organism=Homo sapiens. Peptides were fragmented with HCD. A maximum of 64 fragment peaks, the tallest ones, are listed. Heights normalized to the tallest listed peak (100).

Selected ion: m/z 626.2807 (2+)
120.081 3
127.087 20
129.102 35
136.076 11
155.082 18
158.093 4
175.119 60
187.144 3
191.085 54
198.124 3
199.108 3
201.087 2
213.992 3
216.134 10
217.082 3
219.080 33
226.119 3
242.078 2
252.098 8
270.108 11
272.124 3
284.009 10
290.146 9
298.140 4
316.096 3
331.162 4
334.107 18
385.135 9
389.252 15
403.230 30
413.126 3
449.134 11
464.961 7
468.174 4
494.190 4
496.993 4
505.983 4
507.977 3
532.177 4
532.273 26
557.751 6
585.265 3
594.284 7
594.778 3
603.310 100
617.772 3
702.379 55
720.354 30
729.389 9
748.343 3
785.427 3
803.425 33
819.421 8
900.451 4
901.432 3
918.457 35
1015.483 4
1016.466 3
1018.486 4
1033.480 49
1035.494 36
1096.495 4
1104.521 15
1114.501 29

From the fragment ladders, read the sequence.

Converting the precursor at m/z 626.2807 (2+) to neutral mass gives 1250.547 Da.

Beginning at water plus a proton (19.018), read the y ions from the C-terminus:
y1 175.119: +156.101 = R
y2 290.146: +115.027 = D
y3 403.230: +113.084 = L/I
y4 532.273: +129.043 = E
y5 603.310: +71.037 = A
y6 702.379: +99.069 = V
y7 803.425: +101.046 = T
y8 918.457: +115.032 = D
y9 1033.480: +115.023 = D
y10 1104.521: +71.041 = A
Remainder from the last y ion to MH+: 147.03 = M(+15.99)

b ladder, read from the N-terminal end, beginning with a proton (1.007):
b2 219.080: +218.073 = a gap that could be A + M(+15.99), or M + S
b3 334.107: +115.027 = D
b4 449.134: +115.027 = D

The peptide assignment is M[Oxidation]ADDTVAELDR, for which the calculated mass is 1250.545 Da. Note that the steps do not separate L from I.

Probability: 99%
Peaks accounted for: y1 at 175.12, y2 at 290.15, y3 at 403.23, y4 at 532.27, y5 at 603.31, y6 at 702.38, y7 at 803.43, y8 at 918.46, y9 at 1033.48, y10 at 1104.52, b2 at 219.08, b3 at 334.11, b4 at 449.13, y1-NH3 at 158.09, y8-H2O at 900.45, y8-NH3 at 901.43, b2-CH4SO at 155.08, b3-CH4SO at 270.11, b3-H2O at 316.10, b4-CH4SO at 385.14, a2 at 191.09, precursor-CH4SO 2+ at 594.28, precursor-NH3 2+ at 617.77, internal AE at 201.09, internal DT at 217.08
Probable second peptide in the scan: SKDTVSEDTIR (2+), giving b2 at 216.13, b3 at 331.16, y3 at 389.25, y6 at 720.35, y7 at 819.42, y9 at 1035.49